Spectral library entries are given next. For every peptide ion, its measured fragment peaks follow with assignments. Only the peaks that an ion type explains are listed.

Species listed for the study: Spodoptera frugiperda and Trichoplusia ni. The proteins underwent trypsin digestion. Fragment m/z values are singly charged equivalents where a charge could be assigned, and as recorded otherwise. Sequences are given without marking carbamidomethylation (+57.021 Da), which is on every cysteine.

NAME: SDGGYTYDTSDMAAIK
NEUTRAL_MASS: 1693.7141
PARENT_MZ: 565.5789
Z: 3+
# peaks
m/z 951.445; h 44; label y9
m/z 933.433; h 17; label y9-H2O
m/z 836.425; h 20; label y8
m/z 735.373; h 59; label y7
m/z 648.340; h 35; label y6
m/z 563.210; h 16; label b6-H2O
m/z 402.270; h 11; label y4
m/z 331.235; h 12; label y3
m/z 260.197; h 13; label y2
m/z 203.065; h 19; label b2
m/z 175.071; h 13; label a2
m/z 147.113; h 47; label y1
m/z 136.076; h 100; label Y immonium
m/z 130.087; h 14; label y1-NH3
m/z 129.102; h 15; label y1-H2O
$$$$
Confidence in the match: 99%

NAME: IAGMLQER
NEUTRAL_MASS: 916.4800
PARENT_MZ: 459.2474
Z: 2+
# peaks
m/z 804.404; h 93; label y7
m/z 787.379; h 1; label y7-NH3
m/z 733.367; h 100; label y6
m/z 716.338; h 1; label y6-NH3
m/z 676.345; h 5; label y5
m/z 545.305; h 21; label y4
m/z 528.278; h 1; label y4-NH3
m/z 432.221; h 6; label y3
m/z 415.196; h 3; label y3-NH3
m/z 373.192; h 1; label b4
m/z 304.162; h 3; label y2
m/z 302.154; h 1; label internal GML
m/z 260.106; h 3; label internal AGM
m/z 242.150; h 12; label b3
m/z 189.069; h 1; label internal GM
m/z 185.128; h 14; label b2
m/z 175.119; h 8; label y1
m/z 161.074; h 1; label internal GM-CO
m/z 157.134; h 26; label a2
$$$$
Confidence in the match: 99%

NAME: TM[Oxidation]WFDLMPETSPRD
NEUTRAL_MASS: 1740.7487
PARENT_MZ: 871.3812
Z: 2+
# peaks
m/z 1493.672; h 60; label y12
m/z 1307.596; h 49; label y11
m/z 1160.526; h 48; label y10
m/z 1045.499; h 39; label y9
m/z 932.416; h 42; label y8
m/z 810.347; h 2; label b6
m/z 801.374; h 100; label y7
m/z 792.342; h 1; label b6-H2O
m/z 784.355; h 5; label y7-NH3
m/z 783.371; h 1; label y7-H2O
m/z 782.355; h 3; label a6
m/z 746.348; h 1; label b6-CH4SO
m/z 738.832; h 2; label y12-NH3^2+
m/z 704.322; h 2; label y6
m/z 697.269; h 4; label b5
m/z 679.256; h 4; label b5-H2O
m/z 582.239; h 2; label b4
m/z 575.279; h 11; label y5
m/z 562.266; h 1; label internal WFDL
m/z 481.192; h 2; label internal M[Oxidation]WF
m/z 474.232; h 7; label y4
m/z 449.183; h 6; label internal WFD
m/z 435.169; h 13; label b3
m/z 387.199; h 6; label y3
m/z 370.171; h 10; label y3-NH3
m/z 334.121; h 2; label internal M[Oxidation]W
m/z 306.125; h 2; label internal M[Oxidation]W-CO
m/z 249.091; h 32; label b2
m/z 231.080; h 1; label b2-H2O
m/z 185.092; h 3; label b2-CH4SO
m/z 159.092; h 7; label W immonium
$$$$
Confidence in the match: 99%

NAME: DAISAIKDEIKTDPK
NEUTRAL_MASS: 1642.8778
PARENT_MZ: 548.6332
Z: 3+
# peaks
m/z 1400.729; h 61; label b13
m/z 1382.719; h 12; label b13-H2O
m/z 1344.739; h 36; label y12
m/z 1285.706; h 5; label b12
m/z 1267.688; h 3; label b12-H2O
m/z 1073.581; h 13; label y9
m/z 1056.561; h 13; label b10
m/z 945.490; h 12; label y8
m/z 814.427; h 3; label b8
m/z 729.413; h 8; label y13^2+
m/z 629.356; h 3; label y11^2+
m/z 588.333; h 2; label y5
m/z 460.241; h 3; label y4
m/z 440.213; h 5; label b5-H2O
m/z 387.190; h 3; label b4
m/z 369.179; h 3; label b4-H2O
m/z 345.178; h 5; label internal KTD
m/z 300.155; h 8; label b3
m/z 272.161; h 5; label a3
m/z 244.166; h 100; label y2
m/z 242.187; h 3; label internal IK
m/z 226.155; h 12; label y2-H2O
m/z 201.123; h 3; label internal IS
m/z 187.072; h 12; label b2
m/z 159.077; h 14; label a2
m/z 147.113; h 11; label y1
m/z 130.086; h 3; label y1-NH3
m/z 129.103; h 21; label y1-H2O
$$$$
Confidence in the match: 99%